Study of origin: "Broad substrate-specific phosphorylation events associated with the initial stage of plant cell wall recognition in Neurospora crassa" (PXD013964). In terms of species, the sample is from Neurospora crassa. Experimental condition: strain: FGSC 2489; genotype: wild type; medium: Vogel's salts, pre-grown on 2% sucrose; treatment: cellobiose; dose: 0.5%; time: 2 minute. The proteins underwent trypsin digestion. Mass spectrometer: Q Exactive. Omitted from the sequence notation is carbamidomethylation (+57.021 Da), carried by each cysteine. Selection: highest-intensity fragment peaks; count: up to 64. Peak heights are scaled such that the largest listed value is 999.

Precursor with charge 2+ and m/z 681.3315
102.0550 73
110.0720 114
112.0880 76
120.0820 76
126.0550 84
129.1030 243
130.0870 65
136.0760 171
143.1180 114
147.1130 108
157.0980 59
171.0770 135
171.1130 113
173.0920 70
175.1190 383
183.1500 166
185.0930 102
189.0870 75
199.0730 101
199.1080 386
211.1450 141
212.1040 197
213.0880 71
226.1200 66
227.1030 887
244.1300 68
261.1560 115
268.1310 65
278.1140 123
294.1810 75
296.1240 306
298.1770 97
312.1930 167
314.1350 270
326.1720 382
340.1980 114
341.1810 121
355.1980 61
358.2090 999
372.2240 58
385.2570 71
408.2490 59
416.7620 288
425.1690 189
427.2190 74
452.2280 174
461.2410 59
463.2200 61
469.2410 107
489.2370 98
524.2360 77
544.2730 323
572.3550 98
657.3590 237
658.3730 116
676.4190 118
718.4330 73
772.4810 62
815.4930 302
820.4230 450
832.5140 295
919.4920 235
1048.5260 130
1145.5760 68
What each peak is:
147.1130: y1
261.1560: y2
358.2090: y3
544.2730: y5
657.3590: y6
820.4230: y7
919.4920: y8
1048.5260: y9
1145.5760: y10
314.1350: b3
129.1030: y1-H2O
130.0870: y1-NH3
244.1300: y2-NH3
340.1980: y3-H2O
341.1810: y3-NH3
469.2410: y4-H2O
199.0730: b2-H2O
296.1240: b3-H2O
425.1690: b4-H2O
524.2360: b5-H2O
102.0550: a1
189.0870: a2
326.1720: int(PEV)
463.2200: int(YLGE)
489.2370: int(PEVY)
136.0760: Imm-Y
Sequence: ESPEVYLGEPNK
Confidence in the match: 0.99
Modified residues: none | Monoisotopic mass: 1360.6511 Da | Mass error: -1.9 ppm | Neutral mass: 1360.648 Da